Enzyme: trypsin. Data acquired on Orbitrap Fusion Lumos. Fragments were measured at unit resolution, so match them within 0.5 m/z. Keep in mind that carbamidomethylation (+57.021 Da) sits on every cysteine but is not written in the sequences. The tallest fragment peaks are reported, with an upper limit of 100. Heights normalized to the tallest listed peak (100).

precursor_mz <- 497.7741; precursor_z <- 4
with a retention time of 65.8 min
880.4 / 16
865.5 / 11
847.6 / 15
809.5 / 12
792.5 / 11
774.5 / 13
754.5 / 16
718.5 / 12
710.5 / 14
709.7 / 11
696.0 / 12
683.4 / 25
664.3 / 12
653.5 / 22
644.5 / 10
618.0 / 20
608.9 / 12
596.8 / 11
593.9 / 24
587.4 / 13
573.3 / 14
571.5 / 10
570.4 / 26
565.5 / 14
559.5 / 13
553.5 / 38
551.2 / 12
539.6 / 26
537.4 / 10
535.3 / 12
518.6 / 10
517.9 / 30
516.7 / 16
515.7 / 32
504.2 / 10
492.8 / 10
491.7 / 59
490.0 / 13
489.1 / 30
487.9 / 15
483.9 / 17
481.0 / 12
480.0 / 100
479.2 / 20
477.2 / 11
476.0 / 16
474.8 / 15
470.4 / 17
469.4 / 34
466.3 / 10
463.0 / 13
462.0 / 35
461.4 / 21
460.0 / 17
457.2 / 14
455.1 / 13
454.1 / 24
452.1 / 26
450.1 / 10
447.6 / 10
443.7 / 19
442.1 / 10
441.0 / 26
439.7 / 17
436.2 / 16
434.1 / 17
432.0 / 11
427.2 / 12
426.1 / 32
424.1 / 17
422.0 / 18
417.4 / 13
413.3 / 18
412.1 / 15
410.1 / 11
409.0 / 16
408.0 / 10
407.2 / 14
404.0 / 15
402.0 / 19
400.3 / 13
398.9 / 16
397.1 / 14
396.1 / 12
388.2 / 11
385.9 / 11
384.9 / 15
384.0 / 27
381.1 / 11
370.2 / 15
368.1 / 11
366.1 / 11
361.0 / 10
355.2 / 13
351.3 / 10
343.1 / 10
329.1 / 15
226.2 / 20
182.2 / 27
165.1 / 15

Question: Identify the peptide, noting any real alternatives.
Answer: {"KPPPDEKEIAEALKIFY": "99%"}

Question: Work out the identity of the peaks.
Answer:
182.2	y1
329.1	y2
570.4	y4
683.4	y5
754.5	y6
226.2	b2
535.3	b5
664.3	b6
792.5	b7
461.4	b8++
553.5	b10++
618.0	b11++
653.5	b12++
571.5	y4 isotope

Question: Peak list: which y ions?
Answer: y1, y2, y4, y5 and y6.

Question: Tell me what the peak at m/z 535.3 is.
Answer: The peak at m/z 535.3 is the ion b5, which here means the first 5 residues (KPPPD), charge 1+.

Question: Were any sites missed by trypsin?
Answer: 2, on the C-terminal side of K7 and K14.